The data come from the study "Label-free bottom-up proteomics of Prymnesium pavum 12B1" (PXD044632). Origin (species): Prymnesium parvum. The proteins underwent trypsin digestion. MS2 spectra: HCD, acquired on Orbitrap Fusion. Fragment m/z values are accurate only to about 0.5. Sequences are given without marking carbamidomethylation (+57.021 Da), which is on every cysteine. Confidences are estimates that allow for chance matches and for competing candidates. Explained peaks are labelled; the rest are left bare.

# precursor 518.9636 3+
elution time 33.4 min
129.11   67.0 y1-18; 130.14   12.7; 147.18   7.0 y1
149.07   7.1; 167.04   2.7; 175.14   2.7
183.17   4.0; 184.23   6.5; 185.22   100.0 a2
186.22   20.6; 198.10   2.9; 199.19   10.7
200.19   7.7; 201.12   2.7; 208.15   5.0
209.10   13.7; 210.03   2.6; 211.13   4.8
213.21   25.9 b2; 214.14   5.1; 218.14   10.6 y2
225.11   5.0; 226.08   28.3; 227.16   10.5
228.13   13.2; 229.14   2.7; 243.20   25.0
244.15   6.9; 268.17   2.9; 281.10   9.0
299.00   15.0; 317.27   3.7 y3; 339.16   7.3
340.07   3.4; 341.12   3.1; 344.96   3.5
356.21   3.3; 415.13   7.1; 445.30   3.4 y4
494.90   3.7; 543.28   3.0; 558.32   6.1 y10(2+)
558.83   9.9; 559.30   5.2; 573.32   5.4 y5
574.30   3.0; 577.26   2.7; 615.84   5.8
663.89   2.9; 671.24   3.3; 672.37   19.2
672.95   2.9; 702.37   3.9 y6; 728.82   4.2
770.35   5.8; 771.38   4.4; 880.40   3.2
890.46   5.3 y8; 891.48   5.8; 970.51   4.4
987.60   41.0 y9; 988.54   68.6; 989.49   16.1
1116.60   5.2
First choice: VIINKPSTEQQVAK, 0.99
Precursor mass error: -5.6 ppm
Bonds covered: 10 of 13
Source protein: Peptidase M24 domain-containing protein (AB1Y20_009655, A0AB34K0Z8)
Position in protein: 221-234
Observed mass: 1553.869 Da